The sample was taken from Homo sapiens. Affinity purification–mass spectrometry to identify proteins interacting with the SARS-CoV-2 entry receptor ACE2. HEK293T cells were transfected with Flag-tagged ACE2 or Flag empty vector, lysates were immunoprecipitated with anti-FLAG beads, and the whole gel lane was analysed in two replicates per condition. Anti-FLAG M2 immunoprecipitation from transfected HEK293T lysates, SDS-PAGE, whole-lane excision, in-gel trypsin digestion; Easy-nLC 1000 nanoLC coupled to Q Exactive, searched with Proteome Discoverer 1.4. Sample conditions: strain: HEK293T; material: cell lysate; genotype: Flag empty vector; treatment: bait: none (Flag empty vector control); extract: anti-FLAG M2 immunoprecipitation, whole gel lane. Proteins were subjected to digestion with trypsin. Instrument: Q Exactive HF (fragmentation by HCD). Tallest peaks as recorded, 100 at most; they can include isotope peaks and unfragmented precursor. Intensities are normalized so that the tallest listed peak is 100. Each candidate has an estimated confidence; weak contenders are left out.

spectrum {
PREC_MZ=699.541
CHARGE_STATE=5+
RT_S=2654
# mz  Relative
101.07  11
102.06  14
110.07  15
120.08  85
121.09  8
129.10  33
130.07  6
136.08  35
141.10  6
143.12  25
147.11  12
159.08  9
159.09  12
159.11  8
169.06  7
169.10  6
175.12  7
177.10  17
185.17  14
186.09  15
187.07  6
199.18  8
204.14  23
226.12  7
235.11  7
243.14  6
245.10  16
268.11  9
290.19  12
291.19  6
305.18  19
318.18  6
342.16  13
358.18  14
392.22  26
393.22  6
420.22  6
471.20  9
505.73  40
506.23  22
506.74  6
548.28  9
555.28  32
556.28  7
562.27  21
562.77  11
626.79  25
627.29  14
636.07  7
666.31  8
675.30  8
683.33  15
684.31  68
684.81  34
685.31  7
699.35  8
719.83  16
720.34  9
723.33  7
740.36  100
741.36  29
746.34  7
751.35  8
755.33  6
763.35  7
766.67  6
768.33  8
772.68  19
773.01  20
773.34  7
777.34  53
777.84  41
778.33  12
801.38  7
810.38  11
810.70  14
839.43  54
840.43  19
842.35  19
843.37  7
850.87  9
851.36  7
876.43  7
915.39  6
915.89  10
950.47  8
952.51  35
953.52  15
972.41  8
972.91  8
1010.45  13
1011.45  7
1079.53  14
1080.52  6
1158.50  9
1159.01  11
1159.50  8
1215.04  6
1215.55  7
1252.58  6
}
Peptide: FH[+57.0215]EFHSPALEDADFENKPM[+15.9949]ILLVGQYSTGK
Assignment confidence: 45%
Could also be: [+57.0215]-FHEFHSPALEDADFENKPM[+15.9949]ILLVGQYSTGK - 25%
Observed mass: 3492.669 Da
Identified fragments (best match): imm Q = 101.07, imm E = 102.06, imm H = 110.07, imm F = 120.08, imm F M+1 = 121.09, y1-18 = 129.10, imm Y = 136.08, int. PA-28 = 141.10, y1 = 147.11, int. TG = 159.08, int. PA = 169.10, int. GQ = 186.09, int. DA = 187.07, y2 = 204.14, int. LE = 243.14, int. PM[+15.9949] = 245.10, y3 = 305.18, b2 = 342.16, int. PM[+15.9949]I = 358.18, y4 = 392.22, y4 M+1 = 393.22, y8^2 = 420.22, b3 = 471.20, b8^2 = 505.73, b8^2 M+1 = 506.23, b8^2 M+2 = 506.74, y5 = 555.28, y5 M+1 = 556.28, b9^2 = 562.27, b9^2 M+1 = 562.77, b10^2 = 626.79, b10^2 M+1 = 627.29, y6-17 = 666.31, b11-18^2 = 675.30, y6 = 683.33, b11^2 = 684.31, b11^2 M+1 = 684.81, b11^2 M+2 = 685.31, b12^2 = 719.83, y7-17 = 723.33, y7 = 740.36, y7 M+1 = 741.36, b5 = 755.33, b13-18^2 = 768.33, b19^3 = 772.68, b19^3 M+1 = 773.01, b19^3 M+2 = 773.34, b13^2 = 777.34, b13^2 M+1 = 777.84, b20^3 = 810.38, y8 = 839.43, y8 M+1 = 840.43, b6 = 842.35, b14^2 = 850.87, b15^2 = 915.39, b15^2 M+1 = 915.89, y9 = 952.51, y9 M+1 = 953.52, b16^2 = 972.41, b16^2 M+1 = 972.91, b8 = 1010.45, b8 M+1 = 1011.45, b19^2 = 1158.50, b19^2 M+1 = 1159.01, b20^2 = 1215.04, b20^2 M+1 = 1215.55, b10 = 1252.58